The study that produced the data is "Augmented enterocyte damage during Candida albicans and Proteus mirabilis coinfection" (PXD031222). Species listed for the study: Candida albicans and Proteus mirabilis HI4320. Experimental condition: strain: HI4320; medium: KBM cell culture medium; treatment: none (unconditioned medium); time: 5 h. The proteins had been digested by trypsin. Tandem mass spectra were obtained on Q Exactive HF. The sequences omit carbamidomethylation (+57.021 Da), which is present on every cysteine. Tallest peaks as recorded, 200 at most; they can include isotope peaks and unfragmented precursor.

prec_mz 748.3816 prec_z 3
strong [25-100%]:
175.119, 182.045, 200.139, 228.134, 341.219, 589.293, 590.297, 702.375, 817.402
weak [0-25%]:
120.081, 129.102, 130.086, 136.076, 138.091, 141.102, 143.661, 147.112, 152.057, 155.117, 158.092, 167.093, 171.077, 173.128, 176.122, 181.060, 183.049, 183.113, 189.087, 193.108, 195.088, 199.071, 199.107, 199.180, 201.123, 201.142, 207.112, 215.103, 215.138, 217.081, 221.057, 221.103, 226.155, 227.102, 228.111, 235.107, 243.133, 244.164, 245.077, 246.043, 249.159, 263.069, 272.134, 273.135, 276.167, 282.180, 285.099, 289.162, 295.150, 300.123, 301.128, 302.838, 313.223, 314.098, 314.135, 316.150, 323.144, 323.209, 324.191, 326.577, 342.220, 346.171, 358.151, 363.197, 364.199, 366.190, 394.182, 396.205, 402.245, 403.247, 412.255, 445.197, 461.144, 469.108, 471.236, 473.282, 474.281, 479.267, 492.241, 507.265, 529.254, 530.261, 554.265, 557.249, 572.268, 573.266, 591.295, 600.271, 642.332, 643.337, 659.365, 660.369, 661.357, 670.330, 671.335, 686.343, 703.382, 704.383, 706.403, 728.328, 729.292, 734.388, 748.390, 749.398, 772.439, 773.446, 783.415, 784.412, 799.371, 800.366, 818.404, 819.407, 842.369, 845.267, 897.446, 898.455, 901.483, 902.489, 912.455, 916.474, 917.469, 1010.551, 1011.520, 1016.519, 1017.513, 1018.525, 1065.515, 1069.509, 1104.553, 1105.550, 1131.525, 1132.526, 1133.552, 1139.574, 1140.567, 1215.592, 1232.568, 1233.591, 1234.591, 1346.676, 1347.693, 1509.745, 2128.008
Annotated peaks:
ion	m/z
y1 +R	175.119
y2 +T	276.167
y3 +S	363.197
y4 +E	492.241
y5 +P	589.293
y5^2	295.150
y6 +I	702.375
y7 +D	817.402
y8 +V	916.474
y9 +T	1017.513
y10 +S	1104.553
y11 +E	1233.591
y12 +L	1346.676
y13 +Y	1509.745
b2 +NL	228.134
b3 +L	341.219
b4 +A	412.255
b7 +QGH	734.388
b8 +Y	897.446
b9 +L	1010.551
b10 +E	1139.574
y1-17	158.092
y3-17	346.171
y5-17	572.268
y11-18	1215.592
b3-18	323.209
b3-17	324.191
a2	200.139
a3	313.223
a7	706.403
GH-28 internal	167.093
ST-18 internal	171.077
TV-28 internal	173.128
TV-18 internal	183.113
ST internal	189.087
GH internal	195.088
ES-18 internal	199.071
PE-28 internal	199.107
TV internal	201.123
VD internal	215.103
LE-28 internal	215.138
ES internal	217.081
PE internal	227.102
LE internal	243.133
HY-28 internal	273.135
HY internal	301.128
PES internal	314.135
TVD internal	316.150
QGH internal	323.144
GHY internal	358.151
AQGH internal	394.182
GHYL internal	471.236
imm Y	136.076
y1 M+1	176.122
a2 M+1	201.142
b3 M+1	342.220
y3 M+1	364.199
y5 M+1	590.297
y5 M+2	591.295
y6 M+1	703.382
y6 M+2	704.383
y7 M+1	818.404
y7 M+2	819.407
b8 M+1	898.455
y9 M+1	1018.525
y10 M+1	1105.550
y11 M+1	1234.591
Best match: NLLAQGHYLESTVDIPESTR, 0.99
Formula: C97H155N27O34; Calculated monoisotopic mass: 2242.1230 Da; Share of listed intensity explained: 62%; Precursor neutral mass: 2242.123 Da; Residues the ladder does not order: N1-L2, Q5-H7
Probably mixed in: DM[Oxidation]TDDEIWALNR (2+), giving b2 263.069, y2 289.162, y3 402.245, y4 473.282, y5 659.365, y7 901.483, y8 1016.519